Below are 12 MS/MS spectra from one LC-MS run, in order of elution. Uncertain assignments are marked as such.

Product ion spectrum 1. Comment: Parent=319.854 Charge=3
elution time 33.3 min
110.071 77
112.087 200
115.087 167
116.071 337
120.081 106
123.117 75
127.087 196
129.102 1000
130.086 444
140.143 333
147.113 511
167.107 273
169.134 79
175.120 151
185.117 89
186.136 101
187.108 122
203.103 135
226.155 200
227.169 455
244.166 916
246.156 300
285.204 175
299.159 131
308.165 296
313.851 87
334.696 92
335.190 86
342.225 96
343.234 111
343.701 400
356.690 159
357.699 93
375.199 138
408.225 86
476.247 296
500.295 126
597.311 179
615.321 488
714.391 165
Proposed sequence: (cam)-RKGTDVPK - moderate
Assigned peaks: {"immonium R-NH3": 112.087, "y1-H2O": 129.102, "y1-NH3": 130.086, "y1": 147.113, "a1": 186.136, "y5^3+": 187.108, "y2-H2O": 226.155, "y2": 244.166, "b5-H2O^2+": 299.159, "b5^2+": 308.165, "precursor-H2O^3+": 313.851, "b2": 342.225, "y3": 343.234, "b6^2+": 357.699, "b4": 500.295, "b5-H2O": 597.311, "b5": 615.321, "b6": 714.391}

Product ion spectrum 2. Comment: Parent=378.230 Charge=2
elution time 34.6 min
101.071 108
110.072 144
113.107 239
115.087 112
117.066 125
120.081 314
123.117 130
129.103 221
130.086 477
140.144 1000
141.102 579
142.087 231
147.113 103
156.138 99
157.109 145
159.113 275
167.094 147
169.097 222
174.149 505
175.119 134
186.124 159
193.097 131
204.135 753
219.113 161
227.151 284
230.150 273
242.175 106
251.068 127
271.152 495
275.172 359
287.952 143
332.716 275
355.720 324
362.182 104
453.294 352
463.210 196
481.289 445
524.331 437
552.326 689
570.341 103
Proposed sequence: (cam)-GRPIAGK - low
Assigned peaks: {"y1-H2O": 129.103, "y1-NH3": 130.086, "y1": 147.113, "y2-H2O": 186.124, "y2": 204.135, "b2": 271.152, "y3": 275.172, "a4": 453.294, "b4": 481.289, "a5": 524.331, "b5": 552.326}

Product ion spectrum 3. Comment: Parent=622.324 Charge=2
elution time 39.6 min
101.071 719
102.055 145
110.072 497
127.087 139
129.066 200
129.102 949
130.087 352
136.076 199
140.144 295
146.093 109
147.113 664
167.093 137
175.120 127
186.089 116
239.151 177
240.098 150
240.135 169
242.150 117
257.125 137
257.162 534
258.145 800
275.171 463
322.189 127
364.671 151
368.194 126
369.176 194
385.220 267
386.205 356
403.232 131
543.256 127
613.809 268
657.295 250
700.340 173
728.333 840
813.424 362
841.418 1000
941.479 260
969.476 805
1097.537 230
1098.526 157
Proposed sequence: (cam)-RAEENALQQK - low / RAE(cam)ENALQQK - very low / RAEE(cam)NALQQK - very low
Assigned peaks, taking the likeliest candidate: {"immonium Q": 101.071, "immonium E": 102.055, "y1-H2O": 129.102, "y1-NH3": 130.087, "y1": 147.113, "internal-NA": 186.089, "internal-LQ": 242.150, "internal-QQ": 257.125, "y2-H2O": 257.162, "y2-NH3": 258.145, "y2": 275.171, "b6^2+": 364.671, "y3-H2O": 385.220, "y3-NH3": 386.205, "y3": 403.232, "b4": 543.256, "precursor-NH3^2+": 613.809, "b5": 657.295, "a6": 700.340, "b6": 728.333, "a7": 813.424, "b7": 841.418, "y8-H2O": 941.479, "b8": 969.476, "b9": 1097.537}

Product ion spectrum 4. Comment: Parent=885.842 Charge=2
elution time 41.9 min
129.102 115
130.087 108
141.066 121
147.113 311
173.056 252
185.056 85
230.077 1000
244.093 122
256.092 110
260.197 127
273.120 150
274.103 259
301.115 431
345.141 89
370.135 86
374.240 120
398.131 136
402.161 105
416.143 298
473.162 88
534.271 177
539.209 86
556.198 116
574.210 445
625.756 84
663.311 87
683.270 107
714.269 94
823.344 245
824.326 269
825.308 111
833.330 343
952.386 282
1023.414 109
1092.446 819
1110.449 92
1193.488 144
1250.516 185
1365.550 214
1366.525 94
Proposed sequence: no peptide assigned

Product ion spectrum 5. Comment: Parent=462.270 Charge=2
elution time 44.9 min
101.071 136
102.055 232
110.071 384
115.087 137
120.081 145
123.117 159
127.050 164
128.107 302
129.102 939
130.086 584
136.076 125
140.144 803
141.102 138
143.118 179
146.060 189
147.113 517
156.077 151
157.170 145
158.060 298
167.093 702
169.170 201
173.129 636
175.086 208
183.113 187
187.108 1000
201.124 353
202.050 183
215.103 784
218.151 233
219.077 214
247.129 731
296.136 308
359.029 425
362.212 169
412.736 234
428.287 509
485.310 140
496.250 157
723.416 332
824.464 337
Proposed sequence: VTTH(cam)PLAK - moderate
Assigned peaks: {"immonium H": 110.071, "y1-H2O": 129.102, "y1-NH3": 130.086, "y1": 147.113, "a2": 173.129, "b2-H2O": 183.113, "b2": 201.124, "y2": 218.151, "y6^2+": 362.212, "y7^2+": 412.736, "y4": 428.287, "b4": 496.250, "y6": 723.416, "y7": 824.464}

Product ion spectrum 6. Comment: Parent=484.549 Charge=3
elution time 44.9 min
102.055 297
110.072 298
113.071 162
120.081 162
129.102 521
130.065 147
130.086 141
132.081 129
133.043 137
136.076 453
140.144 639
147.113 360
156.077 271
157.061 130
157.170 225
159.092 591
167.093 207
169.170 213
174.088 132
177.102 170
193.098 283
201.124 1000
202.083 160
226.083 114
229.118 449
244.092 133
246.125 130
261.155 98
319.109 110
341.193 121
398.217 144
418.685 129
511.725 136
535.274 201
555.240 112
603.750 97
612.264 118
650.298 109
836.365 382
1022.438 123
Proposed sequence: VENSWGEDHGH(cam)K - moderate / VENSWGEDH(cam)GHK - very low
Assigned peaks, taking the likeliest candidate: {"immonium E": 102.055, "immonium H": 110.072, "y1-H2O": 129.102, "y1-NH3": 130.086, "y1": 147.113, "immonium W": 159.092, "internal-NS-CO": 174.088, "a2": 201.124, "internal-NS": 202.083, "internal-EN-H2O": 226.083, "b2": 229.118, "internal-EN": 244.092, "y2": 341.193, "y3": 398.217, "y7^2+": 418.685, "y8^2+": 511.725, "y4": 535.274, "y9^2+": 555.240, "y10-NH3^2+": 603.750, "y10^2+": 612.264, "y5": 650.298, "y7": 836.365, "y8": 1022.438}

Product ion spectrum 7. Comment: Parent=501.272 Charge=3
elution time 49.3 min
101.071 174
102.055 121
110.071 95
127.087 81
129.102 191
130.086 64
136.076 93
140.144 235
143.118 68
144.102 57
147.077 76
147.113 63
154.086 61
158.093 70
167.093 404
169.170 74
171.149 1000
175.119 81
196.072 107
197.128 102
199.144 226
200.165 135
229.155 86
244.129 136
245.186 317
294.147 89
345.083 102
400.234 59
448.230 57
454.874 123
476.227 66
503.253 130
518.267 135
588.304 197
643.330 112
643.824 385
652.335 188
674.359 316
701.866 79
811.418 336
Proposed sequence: VVQGLH(cam)HGVSQAGR - moderate
Assigned peaks: {"immonium Q": 101.071, "immonium H": 110.071, "y1-NH3": 158.093, "a2": 171.149, "y1": 175.119, "b2": 199.144, "internal-GVS": 244.129, "y9^2+": 503.253, "y5": 518.267, "y11^2+": 588.304, "y12-H2O^2+": 643.330, "y12-NH3^2+": 643.824, "y12^2+": 652.335, "y7": 674.359, "y13^2+": 701.866, "y8": 811.418}

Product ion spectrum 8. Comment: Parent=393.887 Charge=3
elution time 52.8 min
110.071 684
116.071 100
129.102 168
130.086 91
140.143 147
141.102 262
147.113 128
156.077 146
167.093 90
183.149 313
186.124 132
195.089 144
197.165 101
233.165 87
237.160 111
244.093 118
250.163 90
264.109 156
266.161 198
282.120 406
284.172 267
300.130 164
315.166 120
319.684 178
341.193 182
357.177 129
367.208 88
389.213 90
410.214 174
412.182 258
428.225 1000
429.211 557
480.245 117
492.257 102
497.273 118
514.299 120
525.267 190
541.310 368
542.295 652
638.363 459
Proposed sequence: (cam)-KENLPISGHK - high
Assigned peaks: {"immonium H": 110.071, "y1-H2O": 129.102, "y1-NH3": 130.086, "y1": 147.113, "internal-GH-CO": 167.093, "b1": 186.124, "internal-GH": 195.089, "internal-EN": 244.093, "internal-SGH-H2O": 264.109, "y2-H2O": 266.161, "internal-SGH": 282.120, "y2": 284.172, "b2": 315.166, "y6^2+": 319.684, "y3": 341.193, "internal-ENL": 357.177, "y4-H2O": 410.214, "b3-NH3": 412.182, "y4": 428.225, "b3": 429.211, "internal-PISGH": 492.257, "a4": 514.299, "b4-NH3": 525.267, "y5": 541.310, "b4": 542.295, "y6": 638.363}

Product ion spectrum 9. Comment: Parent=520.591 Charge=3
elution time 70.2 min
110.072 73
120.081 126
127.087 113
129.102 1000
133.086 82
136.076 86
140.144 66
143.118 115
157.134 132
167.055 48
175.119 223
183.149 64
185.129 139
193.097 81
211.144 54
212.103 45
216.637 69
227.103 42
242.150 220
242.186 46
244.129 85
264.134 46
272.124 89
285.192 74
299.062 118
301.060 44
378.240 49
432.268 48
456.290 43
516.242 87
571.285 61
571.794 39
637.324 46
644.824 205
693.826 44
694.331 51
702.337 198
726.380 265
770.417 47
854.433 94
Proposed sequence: (cam)-VDFTNHLEDTRR - low
Assigned peaks: {"immonium H": 110.072, "immonium F": 120.081, "a1": 129.102, "y1": 175.119, "y3^2+": 216.637, "a2": 244.129, "b2": 272.124, "y3": 432.268, "y9^2+": 571.285, "y10^2+": 644.824, "y11-NH3^2+": 693.826, "y11-NH3^2+ iso1": 694.331, "y11^2+": 702.337}

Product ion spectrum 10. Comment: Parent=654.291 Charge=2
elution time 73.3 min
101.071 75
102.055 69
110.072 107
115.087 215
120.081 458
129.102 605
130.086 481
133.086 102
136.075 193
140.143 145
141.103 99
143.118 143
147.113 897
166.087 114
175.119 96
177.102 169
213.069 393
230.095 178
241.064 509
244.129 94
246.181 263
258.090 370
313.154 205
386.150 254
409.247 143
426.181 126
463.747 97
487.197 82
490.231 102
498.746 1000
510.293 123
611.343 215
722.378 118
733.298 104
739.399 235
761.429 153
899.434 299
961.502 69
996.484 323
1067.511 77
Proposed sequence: C(pyrocam)PAPC(cam)QTTYVK - moderate
Assigned peaks: {"immonium Q": 101.071, "y1-H2O": 129.102, "y1-NH3": 130.086, "immonium Y": 136.075, "y1": 147.113, "a2": 213.069, "internal-PC(cam)-CO": 230.095, "b2": 241.064, "y2": 246.181, "internal-PC(cam)": 258.090, "internal-PC(cam)Q": 386.150, "y3": 409.247, "internal-PAPC(cam)": 426.181, "internal-PC(cam)QT": 487.197, "y8-NH3^2+": 490.231, "y8^2+": 498.746, "y4": 510.293, "y5": 611.343, "y6-NH3": 722.378, "y6": 739.399, "y7": 899.434, "y8": 996.484}

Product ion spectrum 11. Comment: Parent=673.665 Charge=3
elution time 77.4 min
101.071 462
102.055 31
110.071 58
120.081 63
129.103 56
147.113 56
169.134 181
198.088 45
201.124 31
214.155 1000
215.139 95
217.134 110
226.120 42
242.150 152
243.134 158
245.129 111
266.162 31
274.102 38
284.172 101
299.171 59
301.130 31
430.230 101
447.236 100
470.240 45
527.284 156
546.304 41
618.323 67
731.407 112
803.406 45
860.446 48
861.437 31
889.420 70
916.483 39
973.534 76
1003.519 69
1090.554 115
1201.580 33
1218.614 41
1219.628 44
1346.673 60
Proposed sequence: (cam)-AIGSASEGAQSSLQEVYHK - moderate
Assigned peaks: {"a1": 101.071, "immonium E": 102.055, "immonium H": 110.071, "y1-H2O": 129.103, "y1": 147.113, "internal-SL": 201.124, "a2": 214.155, "b2": 242.150, "y2-H2O": 266.162, "internal-SEG": 274.102, "y2": 284.172, "b3": 299.171, "internal-YH": 301.130, "y3": 447.236, "y4": 546.304, "y6": 803.406, "y17^2+": 889.420, "y7": 916.483, "y8": 1003.519, "y9": 1090.554, "y10-NH3": 1201.580, "y10": 1218.614, "y10 iso1": 1219.628, "y12": 1346.673}

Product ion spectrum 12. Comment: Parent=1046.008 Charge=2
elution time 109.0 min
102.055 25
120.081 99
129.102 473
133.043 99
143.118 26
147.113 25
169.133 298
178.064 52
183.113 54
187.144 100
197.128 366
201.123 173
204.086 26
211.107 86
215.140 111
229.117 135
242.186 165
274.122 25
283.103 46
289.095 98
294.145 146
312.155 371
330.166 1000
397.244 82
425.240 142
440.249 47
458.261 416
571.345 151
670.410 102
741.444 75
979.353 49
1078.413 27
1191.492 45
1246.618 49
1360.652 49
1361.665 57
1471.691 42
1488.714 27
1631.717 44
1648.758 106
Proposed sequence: EVTIC(cam)QNNEDFAVLKPVD - high
Assigned peaks: {"a1": 102.055, "immonium F": 120.081, "immonium C(cam)": 133.043, "internal-PV-CO": 169.133, "internal-TI-CO": 187.144, "internal-PV": 197.128, "a2": 201.123, "b2-H2O": 211.107, "internal-TI": 215.140, "b2": 229.117, "internal-LK": 242.186, "internal-IC(cam)": 274.122, "internal-C(cam)Q": 289.095, "b3-H2O": 312.155, "b3": 330.166, "b4-H2O": 425.240, "y4-H2O": 440.249, "y4": 458.261, "y5": 571.345, "y6": 670.410, "y7": 741.444, "y11": 1246.618, "y12": 1360.652, "y12 iso1": 1361.665, "y13-NH3": 1471.691, "y13": 1488.714, "y14-NH3": 1631.717, "y14": 1648.758}

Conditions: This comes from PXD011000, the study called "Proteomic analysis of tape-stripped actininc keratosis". Sampled organism(s): Homo sapiens. The study evaluates tape stripping of the stratum corneum as a non-invasive way to profile the skin proteome in actinic keratosis. Tape strips from lesional and normal skin of five patients were analysed by label-free LC-MS/MS, each in two technical replicate injections. The protease here was trypsin. Fragmentation by HCD; spectra measured on Q Exactive.